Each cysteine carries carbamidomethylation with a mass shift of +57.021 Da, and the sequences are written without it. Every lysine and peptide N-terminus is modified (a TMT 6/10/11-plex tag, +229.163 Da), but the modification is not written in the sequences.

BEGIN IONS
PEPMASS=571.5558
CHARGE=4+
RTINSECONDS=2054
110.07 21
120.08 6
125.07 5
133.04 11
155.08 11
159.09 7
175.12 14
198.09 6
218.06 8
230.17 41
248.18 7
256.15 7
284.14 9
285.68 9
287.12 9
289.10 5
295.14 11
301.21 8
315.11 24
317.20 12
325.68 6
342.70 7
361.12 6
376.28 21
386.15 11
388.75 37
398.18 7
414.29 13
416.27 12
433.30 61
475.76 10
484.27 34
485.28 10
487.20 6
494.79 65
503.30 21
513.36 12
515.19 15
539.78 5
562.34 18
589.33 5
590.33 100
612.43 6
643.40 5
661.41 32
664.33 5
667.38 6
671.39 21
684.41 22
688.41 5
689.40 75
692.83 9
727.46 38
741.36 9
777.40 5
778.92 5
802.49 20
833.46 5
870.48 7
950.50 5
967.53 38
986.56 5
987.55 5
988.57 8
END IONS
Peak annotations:
* 376.28 = y1
* 433.30 = y2
* 285.68 = y3²⁺
* 684.41 = y4
* 342.70 = y4²⁺
* 870.48 = y5
* 967.53 = y6
* 484.27 = y6²⁺
* 664.33 = y9²⁺
* 692.83 = y10²⁺
* 741.36 = y11²⁺
* 317.20 = b1
* 416.27 = b2
* 503.30 = b3
* 590.33 = b4
* 689.40 = b5
* 802.49 = b6
* 667.38 = y4-NH3
* 950.50 = y6-NH3
* 475.76 = y6-NH3²⁺
* 539.78 = y7-H2O²⁺
* 671.39 = b5-H2O
* 562.34 = a4
* 661.41 = a5
* 155.08 = internal-PG
* 218.06 = internal-GC
* 256.15 = internal-PW-CO
* 284.14 = internal-PW
* 289.10 = internal-GCA
* 315.11 = internal-PGC
* 361.12 = internal-CAE
* 386.15 = internal-PGCA
* 398.18 = internal-PWN
* 515.19 = internal-PGCAE
* 110.07 = imm(H)
* 133.04 = imm(C(cam))
* 159.09 = imm(W)
* 230.17 = whole tag
Candidates:
1. SVSSVLPGCAEPWNHGK 99%
Modified residues: only the fixed ones
Elemental formula: C95[13C]8H161N25[15N]2O29S
Share of listed intensity explained: 71%
Bond coverage: 14 of 16
Source protein: Immunoglobulin heavy constant alpha 1 (IGHA1, P01876)

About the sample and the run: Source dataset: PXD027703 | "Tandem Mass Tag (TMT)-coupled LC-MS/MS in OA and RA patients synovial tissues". The biological source of the sample is Homo sapiens. Experimental condition: run type: fraction series; material: synovial tissue; mixed groups: rheumatoid arthritis pools and osteoarthritis pools; extract: high pH reversed-phase peptide fraction. Proteins were cut into peptides with trypsin. MS/MS on Q Exactive, fragmentation by HCD.